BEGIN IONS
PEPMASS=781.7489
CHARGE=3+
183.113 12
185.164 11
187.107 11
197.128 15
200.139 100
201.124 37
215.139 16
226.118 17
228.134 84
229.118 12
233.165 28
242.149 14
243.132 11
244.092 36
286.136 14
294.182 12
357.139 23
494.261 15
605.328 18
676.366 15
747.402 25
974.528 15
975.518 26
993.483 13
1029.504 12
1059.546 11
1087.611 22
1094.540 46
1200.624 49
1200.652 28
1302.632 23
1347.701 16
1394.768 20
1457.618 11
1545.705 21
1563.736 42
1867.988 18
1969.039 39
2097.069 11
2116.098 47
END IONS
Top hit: [Carbamidomethyl]-VAFTGSTEVGHLIQVAAGSSNLK
Posterior probability: 40%
Also possible: -
Fragment ions: a2 (200.139); internal-EV-CO (201.124); b2 (228.134); internal-EV (229.118); internal-IQ (242.149); y6 (605.328); y7 (676.366); y8 (747.402); y10 (974.528); y11 (1087.611); y14 (1394.768); y19 (1867.988); y20 (1969.039); y21 (2116.098)

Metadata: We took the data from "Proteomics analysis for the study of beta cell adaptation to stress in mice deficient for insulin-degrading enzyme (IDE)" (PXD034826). Origin (species): Mus musculus. Peptides were generated by digestion with trypsin. Measured on timsTOF. Charge deconvolution was applied to those fragments whose charge was readable.